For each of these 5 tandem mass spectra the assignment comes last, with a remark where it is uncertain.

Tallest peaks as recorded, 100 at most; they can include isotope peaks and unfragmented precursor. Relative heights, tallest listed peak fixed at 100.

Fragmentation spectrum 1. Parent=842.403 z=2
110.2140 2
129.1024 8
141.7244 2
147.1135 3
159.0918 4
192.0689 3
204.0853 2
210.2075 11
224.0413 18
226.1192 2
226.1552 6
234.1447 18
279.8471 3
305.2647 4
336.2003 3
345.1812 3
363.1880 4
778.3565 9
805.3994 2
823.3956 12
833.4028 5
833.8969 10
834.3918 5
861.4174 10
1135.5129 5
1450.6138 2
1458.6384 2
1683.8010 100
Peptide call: KPQEN(-17.03)GSVPTNWESK (prob. 0.30); alternatively KPQ(-17.03)ENGSVPTNWESK (prob. 0.05)
Too few site-determining ions to place the modification firmly.
What each peak is (first sequence): 129.1024 [y(1)-H2O], 147.1135 [y(1)], 159.0918 [imm. W], 226.1552 [b(2)], 234.1447 [y(2)], 336.2003 [b(3)-H2O], 345.1812 [y(3)-H2O], 363.1880 [y(3)], 778.3565 [y(14)^2+], 823.3956 [b(8)], 833.4028 [precursor-H2O^2+], 833.8969 [precursor-NH3^2+], 834.3918 [precursor-NH3^2+ iso1], 861.4174 [y(7)], 1683.8010 [precursor]

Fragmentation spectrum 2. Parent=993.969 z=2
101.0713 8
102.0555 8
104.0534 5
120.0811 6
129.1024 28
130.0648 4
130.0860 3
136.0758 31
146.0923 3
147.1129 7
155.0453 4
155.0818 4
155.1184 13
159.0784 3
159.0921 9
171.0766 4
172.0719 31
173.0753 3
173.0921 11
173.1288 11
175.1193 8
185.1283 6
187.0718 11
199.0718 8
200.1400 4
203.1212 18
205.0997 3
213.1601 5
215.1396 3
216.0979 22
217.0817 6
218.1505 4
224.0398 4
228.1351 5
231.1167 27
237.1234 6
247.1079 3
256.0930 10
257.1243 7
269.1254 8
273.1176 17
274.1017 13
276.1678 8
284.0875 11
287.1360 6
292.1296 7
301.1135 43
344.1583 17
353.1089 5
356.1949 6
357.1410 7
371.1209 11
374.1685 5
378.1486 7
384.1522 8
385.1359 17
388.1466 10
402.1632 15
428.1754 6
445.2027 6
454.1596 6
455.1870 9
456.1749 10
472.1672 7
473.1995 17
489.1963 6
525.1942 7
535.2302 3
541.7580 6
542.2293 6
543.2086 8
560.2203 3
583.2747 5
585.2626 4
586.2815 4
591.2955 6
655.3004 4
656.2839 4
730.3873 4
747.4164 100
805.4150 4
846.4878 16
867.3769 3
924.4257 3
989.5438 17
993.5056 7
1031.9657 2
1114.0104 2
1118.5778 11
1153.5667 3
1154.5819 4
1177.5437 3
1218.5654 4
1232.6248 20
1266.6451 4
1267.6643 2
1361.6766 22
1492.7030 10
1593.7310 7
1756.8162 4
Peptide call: VMYTMENEE(+14.02)VPFNITR (prob. 0.90)
What each peak is: 102.0555 [imm. E], 104.0534 [imm. M], 120.0811 [imm. F], 136.0758 [imm. Y], 175.1193 [y(1)], 203.1212 [a(2)], 231.1167 [b(2)], 276.1678 [y(2)], 730.3873 [y(6)-NH3], 747.4164 [y(6)], 846.4878 [y(7)], 989.5438 [y(8)], 1118.5778 [y(9)], 1232.6248 [y(10)], 1361.6766 [y(11)], 1492.7030 [y(12)], 1593.7310 [y(13)], 1756.8162 [y(14)]

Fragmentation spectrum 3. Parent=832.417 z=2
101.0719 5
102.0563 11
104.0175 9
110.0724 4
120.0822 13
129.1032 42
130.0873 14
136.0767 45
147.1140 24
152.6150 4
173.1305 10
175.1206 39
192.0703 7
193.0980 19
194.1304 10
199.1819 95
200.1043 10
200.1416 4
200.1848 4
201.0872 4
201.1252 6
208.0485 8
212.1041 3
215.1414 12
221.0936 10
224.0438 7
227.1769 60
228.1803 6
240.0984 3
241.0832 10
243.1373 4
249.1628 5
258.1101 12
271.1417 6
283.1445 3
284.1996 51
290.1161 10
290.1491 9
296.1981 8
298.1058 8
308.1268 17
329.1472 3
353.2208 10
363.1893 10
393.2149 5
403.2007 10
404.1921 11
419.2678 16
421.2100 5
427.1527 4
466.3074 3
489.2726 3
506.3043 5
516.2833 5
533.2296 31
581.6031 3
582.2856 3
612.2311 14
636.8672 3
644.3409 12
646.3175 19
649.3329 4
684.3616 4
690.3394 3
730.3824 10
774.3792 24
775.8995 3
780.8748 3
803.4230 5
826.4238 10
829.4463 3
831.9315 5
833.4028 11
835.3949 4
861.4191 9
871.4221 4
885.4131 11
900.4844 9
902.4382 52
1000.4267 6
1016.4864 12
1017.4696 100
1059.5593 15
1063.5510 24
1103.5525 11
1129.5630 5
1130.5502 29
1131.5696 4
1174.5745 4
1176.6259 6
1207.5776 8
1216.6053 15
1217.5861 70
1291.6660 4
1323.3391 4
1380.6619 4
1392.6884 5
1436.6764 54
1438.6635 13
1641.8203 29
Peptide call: LLGYSIN(+0.98)QQIENDR (prob. 0.99)
What each peak is: 101.0719 [imm. Q], 102.0563 [imm. E], 136.0767 [imm. Y], 173.1305 [internal SI-CO], 175.1206 [y(1)], 193.0980 [internal GY-CO], 199.1819 [a(2)], 200.1848 [a(2) iso1], 201.1252 [internal SI], 215.1414 [internal IE-CO], 221.0936 [internal GY], 227.1769 [b(2)], 228.1803 [b(2) iso1], 243.1373 [internal IE], 284.1996 [b(3)], 290.1161 [internal GYS-H2O], 290.1491 [y(2)], 308.1268 [internal GYS], 404.1921 [y(3)], 421.2100 [internal LGYS], 516.2833 [b(5)-H2O], 533.2296 [y(4)], 646.3175 [y(5)], 774.3792 [y(6)], 885.4131 [y(7)-NH3], 902.4382 [y(7)], 1017.4696 [y(8)], 1130.5502 [y(9)], 1217.5861 [y(10)], 1380.6619 [y(11)]

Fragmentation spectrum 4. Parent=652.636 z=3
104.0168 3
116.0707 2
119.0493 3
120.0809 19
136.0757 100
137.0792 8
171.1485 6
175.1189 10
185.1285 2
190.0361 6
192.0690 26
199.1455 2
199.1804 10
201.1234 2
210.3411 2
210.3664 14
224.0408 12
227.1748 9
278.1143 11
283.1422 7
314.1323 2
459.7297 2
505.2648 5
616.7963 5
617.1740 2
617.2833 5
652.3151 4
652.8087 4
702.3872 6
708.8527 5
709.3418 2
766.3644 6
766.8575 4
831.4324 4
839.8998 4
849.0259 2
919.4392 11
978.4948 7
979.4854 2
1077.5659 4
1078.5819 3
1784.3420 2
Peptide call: GGYFDLAPTDLGEN[+0.9840]C[+71.0371]RR (prob. 0.85)
What each peak is: 120.0809 [imm. F], 136.0757 [imm. Y], 137.0792 [imm. Y iso1], 175.1189 [y(1)], 185.1285 [internal LA], 278.1143 [b(3)], 505.2648 [y(3)], 616.7963 [y(10)^2+], 708.8527 [y(12)^2+], 766.3644 [y(13)^2+], 839.8998 [y(14)^2+], 919.4392 [y(7)]

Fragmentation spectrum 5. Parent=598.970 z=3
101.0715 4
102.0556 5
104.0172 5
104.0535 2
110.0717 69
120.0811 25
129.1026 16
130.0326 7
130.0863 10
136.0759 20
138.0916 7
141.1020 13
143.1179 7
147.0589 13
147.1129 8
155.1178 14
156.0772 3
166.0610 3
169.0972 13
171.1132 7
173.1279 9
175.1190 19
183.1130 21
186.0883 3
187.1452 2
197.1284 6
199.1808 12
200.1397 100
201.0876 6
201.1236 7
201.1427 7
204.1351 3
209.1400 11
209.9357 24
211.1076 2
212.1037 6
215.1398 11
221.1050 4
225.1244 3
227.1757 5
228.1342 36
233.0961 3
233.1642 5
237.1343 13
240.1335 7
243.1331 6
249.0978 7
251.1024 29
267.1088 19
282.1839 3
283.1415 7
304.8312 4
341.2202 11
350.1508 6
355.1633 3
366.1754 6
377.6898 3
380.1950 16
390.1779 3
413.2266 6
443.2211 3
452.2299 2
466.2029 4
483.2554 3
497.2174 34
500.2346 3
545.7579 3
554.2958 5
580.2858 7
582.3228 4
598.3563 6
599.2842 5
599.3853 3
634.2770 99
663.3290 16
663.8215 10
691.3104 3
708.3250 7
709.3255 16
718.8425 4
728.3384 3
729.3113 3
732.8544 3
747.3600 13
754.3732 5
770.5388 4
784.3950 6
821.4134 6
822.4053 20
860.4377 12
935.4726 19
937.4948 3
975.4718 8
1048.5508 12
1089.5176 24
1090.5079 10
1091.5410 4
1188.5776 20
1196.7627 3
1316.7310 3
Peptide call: no reliable match

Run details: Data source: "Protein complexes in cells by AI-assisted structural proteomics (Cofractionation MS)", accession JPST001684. Organism of origin: Bacillus subtilis subsp. subtilis str. 168. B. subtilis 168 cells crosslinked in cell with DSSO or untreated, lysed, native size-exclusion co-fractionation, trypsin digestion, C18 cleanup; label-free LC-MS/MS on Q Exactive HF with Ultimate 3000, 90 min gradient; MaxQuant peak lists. For digestion, trypsin was used.